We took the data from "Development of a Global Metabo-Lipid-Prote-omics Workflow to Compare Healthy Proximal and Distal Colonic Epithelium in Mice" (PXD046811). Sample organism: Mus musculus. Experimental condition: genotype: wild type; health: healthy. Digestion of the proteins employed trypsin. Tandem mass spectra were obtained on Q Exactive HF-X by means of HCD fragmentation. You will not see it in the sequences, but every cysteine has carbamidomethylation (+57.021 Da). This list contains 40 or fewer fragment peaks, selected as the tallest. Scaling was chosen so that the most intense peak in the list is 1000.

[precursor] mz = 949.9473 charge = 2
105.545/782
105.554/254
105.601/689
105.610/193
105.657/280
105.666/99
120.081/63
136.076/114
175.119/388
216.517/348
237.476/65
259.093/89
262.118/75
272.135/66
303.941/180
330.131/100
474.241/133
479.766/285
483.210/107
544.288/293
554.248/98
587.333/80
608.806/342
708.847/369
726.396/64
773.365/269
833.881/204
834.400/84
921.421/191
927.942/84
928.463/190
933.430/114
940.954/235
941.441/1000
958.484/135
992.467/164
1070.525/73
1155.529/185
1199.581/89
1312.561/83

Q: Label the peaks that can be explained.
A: 175.119 [y1+] | 474.241 [y4+] | 587.333 [y5+] | 479.766 [y8++] | 544.288 [y9++] | 608.806 [y10++] | 708.847 [y12++] | 773.365 [y13++] | 483.210 [b4+] | 554.248 [b5+] | 1312.561 [b11+] | 272.135 [y2-NH3+] | 726.396 [y6-NH3+] | 1070.525 [y9-NH3+] | 1199.581 [y10-NH3+] | 940.954 [p-H2O++] | 941.441 [p-NH3++] | 259.093 [EE internal] | 330.131 [EEA internal]

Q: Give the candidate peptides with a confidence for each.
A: [Gln->pyro-Glu]-QLEEAEEESQRINANR
Probability correct: 99%
Other possibilities: nothing close